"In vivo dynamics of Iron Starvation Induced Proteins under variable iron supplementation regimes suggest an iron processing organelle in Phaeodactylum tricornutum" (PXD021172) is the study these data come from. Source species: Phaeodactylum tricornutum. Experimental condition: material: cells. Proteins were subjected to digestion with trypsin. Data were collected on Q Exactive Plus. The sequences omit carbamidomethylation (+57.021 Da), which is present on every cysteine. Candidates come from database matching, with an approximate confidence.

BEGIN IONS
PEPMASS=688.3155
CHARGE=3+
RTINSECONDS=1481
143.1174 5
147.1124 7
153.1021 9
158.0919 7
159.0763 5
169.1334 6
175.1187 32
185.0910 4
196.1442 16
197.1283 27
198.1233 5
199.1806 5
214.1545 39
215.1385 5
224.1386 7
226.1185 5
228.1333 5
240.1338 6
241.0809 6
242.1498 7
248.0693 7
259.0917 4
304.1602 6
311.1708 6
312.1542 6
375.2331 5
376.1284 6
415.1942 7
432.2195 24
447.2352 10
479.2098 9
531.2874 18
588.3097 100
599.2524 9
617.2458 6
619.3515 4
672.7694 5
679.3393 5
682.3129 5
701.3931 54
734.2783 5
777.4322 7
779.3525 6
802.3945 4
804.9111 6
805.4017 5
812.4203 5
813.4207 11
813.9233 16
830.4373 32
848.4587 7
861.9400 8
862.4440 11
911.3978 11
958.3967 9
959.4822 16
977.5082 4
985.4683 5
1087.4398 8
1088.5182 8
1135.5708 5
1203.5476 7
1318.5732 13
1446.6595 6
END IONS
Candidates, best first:
* QISCQKDDEEELGVQER | almost certain
PTMs: only the fixed ones; Matched intensity: 67%; Protein: SET domain-containing protein (PTTT1_LOCUS2480, A0A8J9RY90); Protein positions: 725-741; Organism: Phaeodactylum tricornutum; Order taken from the database: Q1-I2, S3-Q5
Fragment matches:
m/z 175.1187: y1
m/z 304.1602: y2
m/z 432.2195: y3
m/z 531.2874: y4
m/z 588.3097: y5
m/z 701.3931: y6
m/z 830.4373: y7
m/z 959.4822: y8
m/z 1088.5182: y9
m/z 1203.5476: y10
m/z 1318.5732: y11
m/z 1446.6595: y12
m/z 911.3978: y15++
m/z 242.1498: b2
m/z 158.0919: y1-NH3
m/z 415.1942: y3-NH3
m/z 812.4203: y7-H2O
m/z 779.3525: y13-NH3++
m/z 224.1386: b2-H2O
m/z 311.1708: b3-H2O
m/z 312.1542: b3-NH3
m/z 958.3967: b8-NH3
m/z 479.2098: b8-H2O++
m/z 1087.4398: b9-NH3
m/z 672.7694: b11-H2O++
m/z 214.1545: a2
m/z 682.3129: parent-H2O+++
m/z 228.1333: internal VQ
m/z 241.0809: internal EE-H2O
m/z 248.0693: internal SC
m/z 259.0917: internal EE
m/z 376.1284: internal SCQ